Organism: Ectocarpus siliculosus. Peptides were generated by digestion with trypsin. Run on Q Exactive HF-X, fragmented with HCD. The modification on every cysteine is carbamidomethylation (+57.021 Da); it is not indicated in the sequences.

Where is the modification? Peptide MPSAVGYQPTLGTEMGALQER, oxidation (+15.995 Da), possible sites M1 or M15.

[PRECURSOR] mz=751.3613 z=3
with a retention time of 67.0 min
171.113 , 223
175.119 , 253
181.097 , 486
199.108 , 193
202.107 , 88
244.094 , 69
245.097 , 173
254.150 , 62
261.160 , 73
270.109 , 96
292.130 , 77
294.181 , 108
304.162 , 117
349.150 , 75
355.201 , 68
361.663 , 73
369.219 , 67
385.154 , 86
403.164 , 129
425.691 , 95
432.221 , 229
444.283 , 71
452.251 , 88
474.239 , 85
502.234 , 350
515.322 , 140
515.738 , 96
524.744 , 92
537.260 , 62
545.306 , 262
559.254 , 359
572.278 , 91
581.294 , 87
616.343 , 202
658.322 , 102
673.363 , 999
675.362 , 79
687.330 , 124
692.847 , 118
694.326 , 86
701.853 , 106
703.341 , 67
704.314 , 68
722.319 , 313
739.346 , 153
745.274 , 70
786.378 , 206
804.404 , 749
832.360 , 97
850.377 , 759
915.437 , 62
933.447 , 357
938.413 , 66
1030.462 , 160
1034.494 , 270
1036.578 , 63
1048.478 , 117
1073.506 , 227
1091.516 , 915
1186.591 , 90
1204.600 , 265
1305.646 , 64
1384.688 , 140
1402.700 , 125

M1 carries the modification: M[Oxidation]PSAVGYQPTLGTEMGALQER. There is a fit between y7 at 804.404, b8 at 850.377 and y10 at 1091.516 and M1, and none between y7 at 804.404, b8 at 850.377 and y10 at 1091.516 and M15.

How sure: 0.98
What each peak is: y6 673.363 | y10 1091.516 | b8 850.377 | y7 804.404 | b2-CH4SO 181.097 | b6 559.254 | y8 933.447 | b5 502.234 | b7 722.319 | y9 1034.494 | y11 1204.600 | y4 545.306 | y1 175.119 | y3 432.221 | y10-H2O 1073.506 | AV internal 171.113 | b8-CH4SO 786.378 | y5 616.343 | PT internal 199.108 | b2 245.097 | b10-H2O 1030.462 | y13-H2O 1384.688 | b4 403.164 | y13 1402.700 | y13-H2O^2 692.847 | b10 1048.478 | y2 304.162 | y13^2 701.853 | b7-CH4SO 658.322 | b8-H2O 832.360 | y11-H2O 1186.591 | a7 694.326 | b4-H2O 385.154 | a5 474.239 | YQ internal 292.130 | GYQ internal 349.150 | b7-H2O 704.314 | y12 1305.646 | y10-H2O^2 537.260 | y8-H2O 915.437